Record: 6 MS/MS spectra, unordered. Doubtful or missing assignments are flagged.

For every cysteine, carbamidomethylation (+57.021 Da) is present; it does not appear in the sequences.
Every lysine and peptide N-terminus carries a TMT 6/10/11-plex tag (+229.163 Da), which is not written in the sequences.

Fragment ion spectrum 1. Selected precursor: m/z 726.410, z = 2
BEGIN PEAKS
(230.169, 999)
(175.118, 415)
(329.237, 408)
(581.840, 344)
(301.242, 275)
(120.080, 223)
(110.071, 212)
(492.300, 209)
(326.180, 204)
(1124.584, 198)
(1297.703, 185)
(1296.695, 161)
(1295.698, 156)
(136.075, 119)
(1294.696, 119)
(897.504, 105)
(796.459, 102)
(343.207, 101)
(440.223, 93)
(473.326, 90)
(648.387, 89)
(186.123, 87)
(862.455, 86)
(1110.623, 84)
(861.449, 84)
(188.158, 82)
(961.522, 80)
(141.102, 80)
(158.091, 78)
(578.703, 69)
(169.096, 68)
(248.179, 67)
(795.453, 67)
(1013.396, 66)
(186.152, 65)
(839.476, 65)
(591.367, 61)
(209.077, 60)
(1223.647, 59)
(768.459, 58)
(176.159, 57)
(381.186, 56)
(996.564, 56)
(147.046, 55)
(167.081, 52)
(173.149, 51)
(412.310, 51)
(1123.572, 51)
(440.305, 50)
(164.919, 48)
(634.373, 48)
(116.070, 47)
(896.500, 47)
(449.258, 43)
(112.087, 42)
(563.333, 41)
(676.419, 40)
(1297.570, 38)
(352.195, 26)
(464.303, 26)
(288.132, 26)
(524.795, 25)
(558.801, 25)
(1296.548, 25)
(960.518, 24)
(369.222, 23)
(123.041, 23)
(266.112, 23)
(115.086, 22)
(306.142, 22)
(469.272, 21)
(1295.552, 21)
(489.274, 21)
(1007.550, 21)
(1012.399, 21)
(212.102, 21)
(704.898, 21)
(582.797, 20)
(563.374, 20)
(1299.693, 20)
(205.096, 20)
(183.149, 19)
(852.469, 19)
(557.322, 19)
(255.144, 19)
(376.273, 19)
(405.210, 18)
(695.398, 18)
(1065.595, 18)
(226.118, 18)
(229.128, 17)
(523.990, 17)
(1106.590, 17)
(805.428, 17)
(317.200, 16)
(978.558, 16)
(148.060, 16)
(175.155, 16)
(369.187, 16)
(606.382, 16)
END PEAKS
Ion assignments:
175.118  y1 +R
343.207  y3 +PA
861.449  y8
960.518  y9 +V
1123.572  y10 +Y
329.237  b1 +V
492.300  b2 +Y
591.367  b3 +V
648.387  b4 +G
795.453  b5 +F
896.500  b6 +T
158.091  y1-NH3
229.128  y2-NH3
326.180  y3-NH3
440.223  y4-NH3
301.242  a1
464.303  a2
563.374  a3
288.132  GFT-H2O internal
306.142  GFT internal
405.210  VGFT internal
112.087  immonium R-NH3
120.080  immonium F
136.075  immonium Y
230.169  whole tag
862.455  y8 iso1
Suggested sequence: VYVGFTVNPAR (0.95)

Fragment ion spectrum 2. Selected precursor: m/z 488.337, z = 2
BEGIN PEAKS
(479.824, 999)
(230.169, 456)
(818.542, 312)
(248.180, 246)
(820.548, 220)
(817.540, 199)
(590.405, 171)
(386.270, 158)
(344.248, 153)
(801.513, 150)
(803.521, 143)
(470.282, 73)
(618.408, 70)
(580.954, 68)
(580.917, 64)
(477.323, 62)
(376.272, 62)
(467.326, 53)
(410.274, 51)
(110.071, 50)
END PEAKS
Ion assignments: -
Suggested sequence: unassigned

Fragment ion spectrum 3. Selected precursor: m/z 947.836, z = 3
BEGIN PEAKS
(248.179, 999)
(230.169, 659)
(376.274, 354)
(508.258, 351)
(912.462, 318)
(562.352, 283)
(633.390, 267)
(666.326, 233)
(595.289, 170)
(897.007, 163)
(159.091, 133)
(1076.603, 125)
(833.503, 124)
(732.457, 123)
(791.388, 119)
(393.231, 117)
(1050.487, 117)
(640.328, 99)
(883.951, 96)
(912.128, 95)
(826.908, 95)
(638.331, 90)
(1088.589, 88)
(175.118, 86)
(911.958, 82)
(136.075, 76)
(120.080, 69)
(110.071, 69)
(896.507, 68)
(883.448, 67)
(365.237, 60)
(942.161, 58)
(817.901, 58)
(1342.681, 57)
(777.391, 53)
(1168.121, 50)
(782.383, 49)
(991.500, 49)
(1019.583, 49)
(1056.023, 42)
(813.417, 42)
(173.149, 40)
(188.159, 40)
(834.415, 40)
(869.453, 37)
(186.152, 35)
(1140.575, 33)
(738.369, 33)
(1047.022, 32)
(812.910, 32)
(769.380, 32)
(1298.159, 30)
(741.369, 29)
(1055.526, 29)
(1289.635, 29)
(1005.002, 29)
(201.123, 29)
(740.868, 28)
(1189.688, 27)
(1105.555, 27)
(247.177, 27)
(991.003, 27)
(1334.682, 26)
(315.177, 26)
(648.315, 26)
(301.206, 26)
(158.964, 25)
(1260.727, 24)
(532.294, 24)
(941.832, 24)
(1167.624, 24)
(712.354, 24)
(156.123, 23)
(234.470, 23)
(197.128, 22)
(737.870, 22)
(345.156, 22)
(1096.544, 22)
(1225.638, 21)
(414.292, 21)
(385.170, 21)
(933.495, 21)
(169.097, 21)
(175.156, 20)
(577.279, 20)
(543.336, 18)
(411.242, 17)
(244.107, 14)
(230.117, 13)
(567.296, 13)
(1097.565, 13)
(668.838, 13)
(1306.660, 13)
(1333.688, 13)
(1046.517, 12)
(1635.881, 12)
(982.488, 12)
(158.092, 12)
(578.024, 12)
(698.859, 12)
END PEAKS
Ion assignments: -
Suggested sequence: no peptide assigned

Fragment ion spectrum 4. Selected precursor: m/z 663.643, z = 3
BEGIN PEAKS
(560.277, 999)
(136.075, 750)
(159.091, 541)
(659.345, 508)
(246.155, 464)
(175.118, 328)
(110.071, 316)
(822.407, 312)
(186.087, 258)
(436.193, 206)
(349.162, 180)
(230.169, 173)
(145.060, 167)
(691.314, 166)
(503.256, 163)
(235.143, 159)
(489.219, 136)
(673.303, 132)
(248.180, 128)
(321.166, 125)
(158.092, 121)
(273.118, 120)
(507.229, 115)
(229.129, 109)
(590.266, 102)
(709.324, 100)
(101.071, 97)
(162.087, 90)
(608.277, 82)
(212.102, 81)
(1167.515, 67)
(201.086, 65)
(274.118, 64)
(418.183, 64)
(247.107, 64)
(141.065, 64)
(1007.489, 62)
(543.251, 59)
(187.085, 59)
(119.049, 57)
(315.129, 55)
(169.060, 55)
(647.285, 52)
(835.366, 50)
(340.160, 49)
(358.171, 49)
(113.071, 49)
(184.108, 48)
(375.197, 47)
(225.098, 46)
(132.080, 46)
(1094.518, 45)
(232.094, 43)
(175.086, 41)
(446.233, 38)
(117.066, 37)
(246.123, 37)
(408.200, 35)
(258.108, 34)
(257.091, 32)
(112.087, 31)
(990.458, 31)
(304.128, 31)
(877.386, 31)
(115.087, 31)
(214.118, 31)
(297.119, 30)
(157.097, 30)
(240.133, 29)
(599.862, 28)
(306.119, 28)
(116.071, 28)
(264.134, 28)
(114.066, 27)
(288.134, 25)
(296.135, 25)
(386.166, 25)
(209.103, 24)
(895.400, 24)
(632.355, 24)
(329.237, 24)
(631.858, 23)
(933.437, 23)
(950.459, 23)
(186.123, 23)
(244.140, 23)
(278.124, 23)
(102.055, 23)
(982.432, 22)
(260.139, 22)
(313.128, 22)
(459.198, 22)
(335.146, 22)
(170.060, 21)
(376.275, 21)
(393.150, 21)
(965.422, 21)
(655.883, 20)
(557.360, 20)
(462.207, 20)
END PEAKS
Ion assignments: -
Suggested sequence: unassigned

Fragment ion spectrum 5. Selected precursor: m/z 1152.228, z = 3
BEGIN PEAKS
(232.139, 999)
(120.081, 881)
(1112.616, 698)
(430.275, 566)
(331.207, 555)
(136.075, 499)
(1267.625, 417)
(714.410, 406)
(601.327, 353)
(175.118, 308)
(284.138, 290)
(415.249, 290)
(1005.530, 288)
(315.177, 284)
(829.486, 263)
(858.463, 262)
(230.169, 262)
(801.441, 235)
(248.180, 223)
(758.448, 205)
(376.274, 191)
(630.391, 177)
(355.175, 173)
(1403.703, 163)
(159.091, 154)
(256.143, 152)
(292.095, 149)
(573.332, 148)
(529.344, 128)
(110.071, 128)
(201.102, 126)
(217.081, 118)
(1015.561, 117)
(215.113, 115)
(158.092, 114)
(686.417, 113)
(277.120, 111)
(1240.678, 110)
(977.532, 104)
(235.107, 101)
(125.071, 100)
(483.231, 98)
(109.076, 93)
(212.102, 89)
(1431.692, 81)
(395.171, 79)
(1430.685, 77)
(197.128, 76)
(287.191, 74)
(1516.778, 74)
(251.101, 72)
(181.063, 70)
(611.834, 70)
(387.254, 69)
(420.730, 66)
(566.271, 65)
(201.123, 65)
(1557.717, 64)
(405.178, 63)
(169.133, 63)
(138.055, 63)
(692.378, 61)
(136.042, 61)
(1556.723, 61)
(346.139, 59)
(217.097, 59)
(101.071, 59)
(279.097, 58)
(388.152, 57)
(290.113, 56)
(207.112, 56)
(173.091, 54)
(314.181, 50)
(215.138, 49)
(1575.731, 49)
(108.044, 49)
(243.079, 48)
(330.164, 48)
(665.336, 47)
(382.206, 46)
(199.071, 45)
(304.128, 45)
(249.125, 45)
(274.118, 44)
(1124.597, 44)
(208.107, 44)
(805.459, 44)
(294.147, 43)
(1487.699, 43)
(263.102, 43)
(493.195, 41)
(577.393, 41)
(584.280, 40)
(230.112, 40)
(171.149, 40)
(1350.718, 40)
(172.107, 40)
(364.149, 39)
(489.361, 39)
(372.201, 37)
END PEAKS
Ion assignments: -
Suggested sequence: not identified

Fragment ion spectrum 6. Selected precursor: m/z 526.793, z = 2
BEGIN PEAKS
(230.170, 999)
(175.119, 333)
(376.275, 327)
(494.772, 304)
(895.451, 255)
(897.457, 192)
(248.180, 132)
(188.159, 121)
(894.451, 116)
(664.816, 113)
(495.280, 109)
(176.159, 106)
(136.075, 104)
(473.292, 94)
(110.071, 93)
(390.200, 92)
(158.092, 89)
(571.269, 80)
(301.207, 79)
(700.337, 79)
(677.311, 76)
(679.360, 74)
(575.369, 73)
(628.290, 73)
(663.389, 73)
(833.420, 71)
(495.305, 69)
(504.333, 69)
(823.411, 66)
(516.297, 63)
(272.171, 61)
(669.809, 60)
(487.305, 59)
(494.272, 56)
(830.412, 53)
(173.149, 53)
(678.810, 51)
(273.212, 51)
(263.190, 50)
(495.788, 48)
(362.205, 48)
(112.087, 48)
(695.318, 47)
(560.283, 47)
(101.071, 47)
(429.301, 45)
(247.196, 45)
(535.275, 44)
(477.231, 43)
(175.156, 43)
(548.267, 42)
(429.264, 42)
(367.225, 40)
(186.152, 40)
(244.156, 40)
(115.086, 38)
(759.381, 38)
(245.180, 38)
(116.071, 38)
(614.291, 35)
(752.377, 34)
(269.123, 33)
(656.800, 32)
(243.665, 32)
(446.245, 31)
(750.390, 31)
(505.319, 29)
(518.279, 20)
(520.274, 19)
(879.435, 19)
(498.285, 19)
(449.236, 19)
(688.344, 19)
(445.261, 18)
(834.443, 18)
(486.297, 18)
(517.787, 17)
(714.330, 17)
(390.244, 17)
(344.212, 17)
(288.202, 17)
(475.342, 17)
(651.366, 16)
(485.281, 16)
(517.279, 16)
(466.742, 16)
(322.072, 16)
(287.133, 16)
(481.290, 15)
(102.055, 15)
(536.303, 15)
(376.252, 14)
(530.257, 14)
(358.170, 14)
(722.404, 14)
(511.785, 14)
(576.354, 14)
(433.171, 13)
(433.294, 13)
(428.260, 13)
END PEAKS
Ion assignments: -
Suggested sequence: not identified

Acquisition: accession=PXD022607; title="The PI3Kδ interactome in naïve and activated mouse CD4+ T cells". The material is from Mus musculus. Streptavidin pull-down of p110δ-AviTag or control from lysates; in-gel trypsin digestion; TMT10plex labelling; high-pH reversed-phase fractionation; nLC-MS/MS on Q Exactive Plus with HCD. The sample: material: CD4+ T cell blasts; extract: streptavidin affinity purification; mixed: p110δ-AviTag vs control pull-down, unstimulated vs TCR-stimulated. Enzymatic digestion was performed using trypsin. Recorded with HCD fragmentation (instrument: Q Exactive Plus).